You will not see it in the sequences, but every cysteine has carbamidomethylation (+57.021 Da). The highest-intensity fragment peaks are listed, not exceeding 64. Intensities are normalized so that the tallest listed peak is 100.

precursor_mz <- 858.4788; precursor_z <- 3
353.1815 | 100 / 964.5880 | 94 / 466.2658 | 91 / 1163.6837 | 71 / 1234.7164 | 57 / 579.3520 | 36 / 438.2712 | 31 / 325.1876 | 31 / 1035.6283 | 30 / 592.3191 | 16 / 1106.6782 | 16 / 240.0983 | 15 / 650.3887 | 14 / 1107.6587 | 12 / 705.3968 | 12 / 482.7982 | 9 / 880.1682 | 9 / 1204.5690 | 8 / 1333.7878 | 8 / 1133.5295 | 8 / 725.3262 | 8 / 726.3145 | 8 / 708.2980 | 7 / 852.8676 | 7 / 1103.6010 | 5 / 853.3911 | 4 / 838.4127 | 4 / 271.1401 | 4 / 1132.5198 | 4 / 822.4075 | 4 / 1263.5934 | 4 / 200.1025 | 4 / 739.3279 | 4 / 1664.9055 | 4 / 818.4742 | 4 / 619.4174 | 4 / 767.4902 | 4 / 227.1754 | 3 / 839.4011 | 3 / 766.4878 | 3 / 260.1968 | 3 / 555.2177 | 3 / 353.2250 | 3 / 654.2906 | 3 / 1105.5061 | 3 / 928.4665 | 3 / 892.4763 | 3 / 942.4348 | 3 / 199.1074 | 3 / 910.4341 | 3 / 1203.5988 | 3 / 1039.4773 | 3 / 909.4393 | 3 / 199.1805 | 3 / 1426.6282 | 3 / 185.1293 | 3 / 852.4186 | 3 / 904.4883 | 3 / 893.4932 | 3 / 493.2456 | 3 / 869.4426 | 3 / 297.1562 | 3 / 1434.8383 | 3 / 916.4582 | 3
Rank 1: QQIILANQDGGTVAGAAPTFFVILK as its M+1 isotope, 80% / Q[Deamidated]QIILANQDGGTVAGAAPTFFVILK, 10%
Measured neutral mass: 2572.415 Da (M+1 peak)
Identified fragments (top candidate): 353.1815 is b3-NH3, 964.5880 is y8, 466.2658 is b4-NH3, 1163.6837 is y11, 1234.7164 is y12, 579.3520 is b5-NH3, 1035.6283 is y9, 240.0983 is b2-NH3, 650.3887 is b6-NH3, 705.3968 is internal-PTFFVI, 482.7982 is y8++, 1333.7878 is y13, 271.1401 is internal-AGAA, 200.1025 is internal-AGA, 619.4174 is y5, 767.4902 is y6 M+1, 227.1754 is internal-II, 766.4878 is y6, 260.1968 is y2, 199.1074 is internal-PT, 199.1805 is internal-II-CO, 185.1293 is internal-LA, 493.2456 is internal-PTFF, 297.1562 is internal-GAAP, 1434.8383 is y14

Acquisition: Source species: Homo sapiens. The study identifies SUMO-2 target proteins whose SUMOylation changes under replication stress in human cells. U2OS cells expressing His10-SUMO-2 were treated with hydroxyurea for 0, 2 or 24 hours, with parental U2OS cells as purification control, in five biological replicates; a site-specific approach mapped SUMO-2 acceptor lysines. Proteolytic enzyme: trypsin. The fragmentation method was HCD.